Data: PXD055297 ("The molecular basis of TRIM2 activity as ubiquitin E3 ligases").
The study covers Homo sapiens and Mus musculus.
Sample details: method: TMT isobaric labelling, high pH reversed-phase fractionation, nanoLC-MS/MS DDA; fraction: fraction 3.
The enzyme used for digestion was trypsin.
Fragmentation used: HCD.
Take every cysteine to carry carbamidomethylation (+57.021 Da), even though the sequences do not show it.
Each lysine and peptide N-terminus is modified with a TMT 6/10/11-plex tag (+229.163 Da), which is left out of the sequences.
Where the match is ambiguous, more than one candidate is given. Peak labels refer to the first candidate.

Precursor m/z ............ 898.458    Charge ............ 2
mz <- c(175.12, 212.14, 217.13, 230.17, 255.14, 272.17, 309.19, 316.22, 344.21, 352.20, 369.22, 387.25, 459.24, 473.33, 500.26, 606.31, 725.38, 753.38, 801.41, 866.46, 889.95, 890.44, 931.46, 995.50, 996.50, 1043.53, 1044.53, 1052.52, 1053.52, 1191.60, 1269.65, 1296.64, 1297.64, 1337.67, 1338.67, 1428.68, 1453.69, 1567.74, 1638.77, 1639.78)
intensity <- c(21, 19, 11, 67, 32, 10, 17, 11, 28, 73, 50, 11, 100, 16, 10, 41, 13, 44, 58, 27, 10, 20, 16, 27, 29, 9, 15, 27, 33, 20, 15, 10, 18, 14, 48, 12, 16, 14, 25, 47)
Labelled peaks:
459.24	b2
352.20	y3-17
230.17	tag ion
801.41	y7
369.22	y3
753.38	b4
606.31	b3
1053.52	b7 13C
255.14	y2-17
996.50	b6 13C
344.21	b1
1052.52	b7
995.50	b6
866.46	b5
175.12	y1
1337.67	y11
725.38	a4
316.22	a1
1296.64	b9
500.26	y4
272.17	y2
1043.53	y9
Best hit: NDFFLEGPFMPPR
Estimated probability: 0.99
Mods: only the fixed ones; Elemental formula: C82[13C]4H123N18[15N]O21S; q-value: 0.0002; Taxon: Mus musculus; Neutral mass: 1794.901 Da